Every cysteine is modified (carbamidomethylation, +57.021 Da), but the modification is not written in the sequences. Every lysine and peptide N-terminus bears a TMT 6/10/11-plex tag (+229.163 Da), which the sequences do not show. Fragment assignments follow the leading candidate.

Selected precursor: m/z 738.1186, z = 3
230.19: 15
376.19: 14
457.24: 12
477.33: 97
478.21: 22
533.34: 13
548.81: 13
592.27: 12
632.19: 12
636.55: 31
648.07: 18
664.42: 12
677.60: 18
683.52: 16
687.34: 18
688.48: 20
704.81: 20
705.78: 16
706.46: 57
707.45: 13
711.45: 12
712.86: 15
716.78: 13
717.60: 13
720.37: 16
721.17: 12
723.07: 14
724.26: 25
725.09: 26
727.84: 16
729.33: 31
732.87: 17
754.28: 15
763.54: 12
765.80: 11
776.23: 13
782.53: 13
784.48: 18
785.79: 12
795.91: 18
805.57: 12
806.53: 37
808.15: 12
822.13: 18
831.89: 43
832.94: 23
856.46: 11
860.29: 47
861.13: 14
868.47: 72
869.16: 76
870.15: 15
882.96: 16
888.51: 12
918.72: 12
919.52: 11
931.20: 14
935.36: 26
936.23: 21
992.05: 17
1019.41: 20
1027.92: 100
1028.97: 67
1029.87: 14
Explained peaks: 477.33 (y(2)), 868.47 (b(14) 2+), 706.46 (y(4)), 478.21 (y(2) iso1), 704.81 (b(11) 2+), 648.07 (b(10) 2+), 822.13 (y(13) 2+), 784.48 (b(5)), 683.52 (b(4)), 754.28 (b(12) 2+), 376.19 (y(1)), 707.45 (y(4) iso1), 918.72 (y(6)), 592.27 (y(3)), 805.57 (y(5)), 457.24 (b(2)), 765.80 (y(12) 2+)
Possible sequences:
  LNILTRPSGILVNDTK 99%
Mods: only the fixed ones
Calculated monoisotopic mass: 2211.3356 Da
Intensity explained: 30%
Bond coverage: 10 of 15
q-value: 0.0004
From protein: Zinc finger CCHC domain-containing protein 8 (ZCCHC8, Q6NZY4)
Position in protein: 74-89
Taxon: Homo sapiens
Stretches of unproven order: L1-N2, R6-I10

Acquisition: The sample originates from Homo sapiens. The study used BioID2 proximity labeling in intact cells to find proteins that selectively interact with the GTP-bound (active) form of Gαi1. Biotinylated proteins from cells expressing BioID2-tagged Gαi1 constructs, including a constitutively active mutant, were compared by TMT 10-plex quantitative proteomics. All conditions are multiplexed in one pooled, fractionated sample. Digest: trypsin. The spectra come from Orbitrap Fusion, and fragmentation was by CID. Expect fragment mass errors of up to 0.5 m/z.